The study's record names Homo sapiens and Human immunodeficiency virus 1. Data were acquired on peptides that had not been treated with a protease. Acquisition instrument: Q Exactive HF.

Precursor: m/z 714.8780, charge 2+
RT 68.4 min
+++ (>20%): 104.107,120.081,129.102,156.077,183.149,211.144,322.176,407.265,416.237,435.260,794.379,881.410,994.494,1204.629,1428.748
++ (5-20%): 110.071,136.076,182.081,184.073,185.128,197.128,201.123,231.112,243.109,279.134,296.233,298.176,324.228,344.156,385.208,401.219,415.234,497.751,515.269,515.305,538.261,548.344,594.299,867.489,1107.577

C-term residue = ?
Residue: histidine (H).

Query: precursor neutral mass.
1427.741 Da, the result of (m/z minus 1.00728) times 2.

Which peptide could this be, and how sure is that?
[-17.0265]-QIPIISAEHLTSH (firm)

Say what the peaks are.
Imm-H = 110.07, y1 = 156.08, IP-CO internal = 183.15, a2 = 197.13, IS internal = 201.12, IP internal = 211.14, y2 = 243.11, b3 = 322.18, IPI internal = 324.23, y3 = 344.16, a4 = 407.27, b4 = 435.26, y9 2+ = 497.75, b5 = 548.34, y5 = 594.30, y7 = 794.38, y8 = 881.41, y9 = 994.49, y10 = 1107.58, y11 = 1204.63, prec = 1428.75

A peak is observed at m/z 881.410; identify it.
That peak, m/z 881.410, is y8: the last 8 residues (SAEHLTSH), charge 1+.

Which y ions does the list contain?
y1, y2, y3, y5, y7, y8, y9, y10 and y11.

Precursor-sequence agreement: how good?
m/z calculated: 714.8777. Resulting error: +0.4 ppm.

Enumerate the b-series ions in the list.
b3, b4 and b5.